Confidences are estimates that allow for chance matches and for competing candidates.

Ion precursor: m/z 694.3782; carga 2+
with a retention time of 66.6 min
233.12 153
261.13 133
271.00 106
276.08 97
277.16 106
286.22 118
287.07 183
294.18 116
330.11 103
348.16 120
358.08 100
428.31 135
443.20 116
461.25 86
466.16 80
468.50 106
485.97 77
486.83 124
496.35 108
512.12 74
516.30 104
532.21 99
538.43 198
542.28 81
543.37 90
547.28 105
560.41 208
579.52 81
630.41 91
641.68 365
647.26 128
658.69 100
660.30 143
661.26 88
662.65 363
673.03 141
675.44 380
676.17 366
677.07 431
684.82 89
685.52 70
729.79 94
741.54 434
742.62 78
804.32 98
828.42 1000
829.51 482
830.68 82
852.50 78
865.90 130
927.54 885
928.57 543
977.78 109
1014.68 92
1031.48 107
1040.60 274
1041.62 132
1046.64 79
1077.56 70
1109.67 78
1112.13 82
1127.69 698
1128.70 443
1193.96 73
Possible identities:
1. M(ox)ISIVSPESAPIK	very strong, 99%
PTMs: oxidation on M1 | Matched intensity: 54% | Backbone bonds with an ion: 7 of 12 | Protein match: Extracellular matrix regulatory protein A (remA, Q7WY72) | Position in protein: 19-31 | Neutral mass: 1386.742 Da
Assigned peaks:
- 428.31: y4
- 741.54: y7
- 828.42: y8
- 927.54: y9
- 1040.60: y10
- 1127.69: y11
- 261.13: b2
- 348.16: b3
- 461.25: b4
- 560.41: b5
- 647.26: b6
- 1031.48: b10
- 1109.67: y11-H2O
- 330.11: b3-H2O
- 443.20: b4-H2O
- 542.28: b5-H2O
- 233.12: a2
- 685.52: precursor-H2O++
- 742.62: y7 13C
- 829.51: y8 13C
- 928.57: y9 13C
- 1041.62: y10 13C
- 1128.70: y11 13C

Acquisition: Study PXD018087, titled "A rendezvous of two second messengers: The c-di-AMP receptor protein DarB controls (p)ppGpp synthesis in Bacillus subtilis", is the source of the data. Organism(s): Bacillus subtilis subsp. subtilis str. 168. Sample conditions: strain: 168; material: affinity pull-down eluate; extract: SDS-PAGE gel band, in-gel trypsin digest. Proteins were digested with trypsin. Tandem mass spectra were obtained by CID. Fragment m/z values are accurate only to about 0.5.